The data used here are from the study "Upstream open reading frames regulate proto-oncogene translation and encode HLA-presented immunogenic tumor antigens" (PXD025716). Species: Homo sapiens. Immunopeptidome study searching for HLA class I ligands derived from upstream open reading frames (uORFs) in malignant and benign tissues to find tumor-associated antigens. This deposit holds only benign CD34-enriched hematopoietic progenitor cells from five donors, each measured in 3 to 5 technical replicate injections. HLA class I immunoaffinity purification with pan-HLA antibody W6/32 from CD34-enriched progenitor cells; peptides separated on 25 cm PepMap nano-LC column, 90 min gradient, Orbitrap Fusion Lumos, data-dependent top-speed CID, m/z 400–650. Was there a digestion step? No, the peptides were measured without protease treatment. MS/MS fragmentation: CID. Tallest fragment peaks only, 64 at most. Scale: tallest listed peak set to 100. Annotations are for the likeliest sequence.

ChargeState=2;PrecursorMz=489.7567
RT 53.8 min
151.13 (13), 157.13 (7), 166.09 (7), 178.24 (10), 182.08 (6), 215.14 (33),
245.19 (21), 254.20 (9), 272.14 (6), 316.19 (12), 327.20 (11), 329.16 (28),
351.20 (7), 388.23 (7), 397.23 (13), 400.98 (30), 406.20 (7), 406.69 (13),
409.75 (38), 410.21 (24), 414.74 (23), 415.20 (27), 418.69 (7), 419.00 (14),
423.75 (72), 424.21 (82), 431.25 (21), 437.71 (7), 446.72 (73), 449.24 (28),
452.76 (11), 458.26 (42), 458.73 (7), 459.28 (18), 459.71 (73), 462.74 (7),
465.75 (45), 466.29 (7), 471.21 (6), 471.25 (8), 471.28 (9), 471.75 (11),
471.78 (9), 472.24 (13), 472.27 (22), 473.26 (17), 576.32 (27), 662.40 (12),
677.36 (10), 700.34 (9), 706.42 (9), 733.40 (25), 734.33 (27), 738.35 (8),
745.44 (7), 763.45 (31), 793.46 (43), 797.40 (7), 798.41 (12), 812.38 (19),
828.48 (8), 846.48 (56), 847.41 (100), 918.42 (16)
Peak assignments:
* 245.19 = y2
* 734.33 = b6
* 847.41 = b7
* 424.21 = b7(2+)
* 677.36 = y6-NH3
* 415.20 = b7-H2O(2+)
Proposed sequence: FHQSSFLL (about even)
Likely co-fragmented peptide: ALSPHNILL/2 at m/z 489.29, with y6 706.42, b7 733.40, y7 793.46, b8 846.48